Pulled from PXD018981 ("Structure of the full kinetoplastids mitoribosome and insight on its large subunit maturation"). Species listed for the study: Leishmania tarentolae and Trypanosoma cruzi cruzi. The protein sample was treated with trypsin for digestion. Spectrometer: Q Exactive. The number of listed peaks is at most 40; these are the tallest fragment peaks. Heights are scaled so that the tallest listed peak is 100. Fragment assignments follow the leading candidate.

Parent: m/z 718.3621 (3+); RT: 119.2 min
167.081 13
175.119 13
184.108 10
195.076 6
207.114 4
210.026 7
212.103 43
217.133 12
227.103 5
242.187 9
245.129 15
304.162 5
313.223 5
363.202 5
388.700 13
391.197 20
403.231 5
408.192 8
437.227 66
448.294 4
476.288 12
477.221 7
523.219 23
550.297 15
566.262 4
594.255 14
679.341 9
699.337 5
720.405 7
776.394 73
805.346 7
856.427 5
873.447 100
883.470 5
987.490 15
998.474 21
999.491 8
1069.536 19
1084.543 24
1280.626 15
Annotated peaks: y(1) = 175.119; internal PN-CO = 184.108; internal PN = 212.103; internal PF-CO = 217.133; internal PE = 227.103; b(2) = 242.187; internal PF = 245.129; y(2) = 304.162; b(3) = 313.223; internal KAY = 363.202; y(6)++ = 388.700; y(3) = 403.231; internal YPF = 408.192; y(7)++ = 437.227; a(4) = 448.294; b(4) = 476.288; internal PFYD = 523.219; y(4) = 550.297; internal PFYDA = 594.255; y(5) = 679.341; internal PPEFVE = 699.337; b(6) = 720.405; y(6) = 776.394; y(7)-NH3 = 856.427; y(7) = 873.447; b(7) = 883.470; y(8) = 987.490; b(9) = 1069.536; y(9) = 1084.543; b(11) = 1280.626
Proposed sequence: LKAYPFYDAPNPPEFVER
Est. probability: 99%
Calculated monoisotopic mass: 2152.0629 Da
Share of listed intensity explained: 85%
From protein: Uncharacterized protein (LtaPh_2624200, A0A640KK23)
Location: 206-223
Protein's organism: Leishmania tarentolae
Order taken from the database: L1-K2, P5-F6, D8-A9